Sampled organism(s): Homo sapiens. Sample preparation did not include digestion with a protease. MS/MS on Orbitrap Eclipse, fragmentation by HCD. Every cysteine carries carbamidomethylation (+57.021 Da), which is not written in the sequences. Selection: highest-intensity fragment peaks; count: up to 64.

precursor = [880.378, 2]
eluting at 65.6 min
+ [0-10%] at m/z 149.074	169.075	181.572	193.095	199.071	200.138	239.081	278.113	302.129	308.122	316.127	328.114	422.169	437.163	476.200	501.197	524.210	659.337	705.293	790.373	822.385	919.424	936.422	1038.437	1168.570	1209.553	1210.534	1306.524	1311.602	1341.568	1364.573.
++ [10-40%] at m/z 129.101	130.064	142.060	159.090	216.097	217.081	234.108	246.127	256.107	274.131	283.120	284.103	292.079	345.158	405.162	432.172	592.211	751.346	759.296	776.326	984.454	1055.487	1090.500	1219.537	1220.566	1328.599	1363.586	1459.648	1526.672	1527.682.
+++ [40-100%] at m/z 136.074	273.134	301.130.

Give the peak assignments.
m/z 234.108: y2 +NT
m/z 984.454: y8
m/z 1055.487: y9 +A
m/z 1168.570: y10 +L
m/z 1328.599: y11 +C
m/z 1459.648: y12 +M
m/z 301.130: b2 +NW
m/z 432.172: b3 +M
m/z 592.211: b4 +C
m/z 705.293: b5 +L
m/z 776.326: b6 +A
m/z 1090.500: b8 +KW
m/z 1219.537: b9 +E
m/z 1363.586: b11 +SG
m/z 1526.672: b12 +Y
m/z 216.097: y2-H2O
m/z 217.081: y2-NH3
m/z 437.163: y4-NH3
m/z 524.210: y5-NH3
m/z 1038.437: y9-NH3
m/z 283.120: b2-H2O
m/z 284.103: b2-NH3
m/z 759.296: b6-NH3
m/z 273.134: a2
m/z 278.113: YN internal
m/z 292.079: MC internal
m/z 345.158: CLA internal
m/z 405.162: MCL internal
m/z 422.169: SGYN internal
m/z 476.200: MCLA internal
m/z 136.074: imm Y
m/z 159.090: imm W
m/z 1527.682: b12 isotope

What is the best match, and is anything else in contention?
NWMCLAKWESGYNT
Probability correct: 0.99
Other contenders: none close